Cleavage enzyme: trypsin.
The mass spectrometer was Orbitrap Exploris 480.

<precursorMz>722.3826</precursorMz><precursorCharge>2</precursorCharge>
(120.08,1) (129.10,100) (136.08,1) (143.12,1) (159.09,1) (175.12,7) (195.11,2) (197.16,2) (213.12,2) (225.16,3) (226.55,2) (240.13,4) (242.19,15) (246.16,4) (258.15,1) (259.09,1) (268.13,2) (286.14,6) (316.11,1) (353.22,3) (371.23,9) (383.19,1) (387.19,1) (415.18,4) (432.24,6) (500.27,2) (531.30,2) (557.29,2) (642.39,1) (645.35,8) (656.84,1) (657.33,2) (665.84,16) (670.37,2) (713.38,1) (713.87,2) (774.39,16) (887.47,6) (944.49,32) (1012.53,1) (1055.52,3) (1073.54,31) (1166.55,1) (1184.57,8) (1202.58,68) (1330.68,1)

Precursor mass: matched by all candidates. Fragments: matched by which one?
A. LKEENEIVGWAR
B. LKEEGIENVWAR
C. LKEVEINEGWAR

Answer: B, LKEEGIENVWAR.

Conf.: 99%
Labelled peaks:
- imm(W), 159.09
- y1, 175.12
- b2-NH3, 225.16
- int KE-H2O, 240.13
- b2, 242.19
- y2, 246.16
- int KE, 258.15
- int EE, 259.09
- int EEG, 316.11
- b3-H2O, 353.22
- b3, 371.23
- int KEE, 387.19
- y3, 432.24
- b4, 500.27
- y4, 531.30
- b5, 557.29
- y5, 645.35
- y11-H2O++, 656.84
- y11-NH3++, 657.33
- y11++, 665.84
- b6, 670.37
- prec-H2O++, 713.38
- prec-NH3++, 713.87
- y6, 774.39
- y7, 887.47
- y8, 944.49
- b9, 1012.53
- y9-H2O, 1055.52
- y9, 1073.54
- y10-H2O, 1184.57
- y10, 1202.58
- y11, 1330.68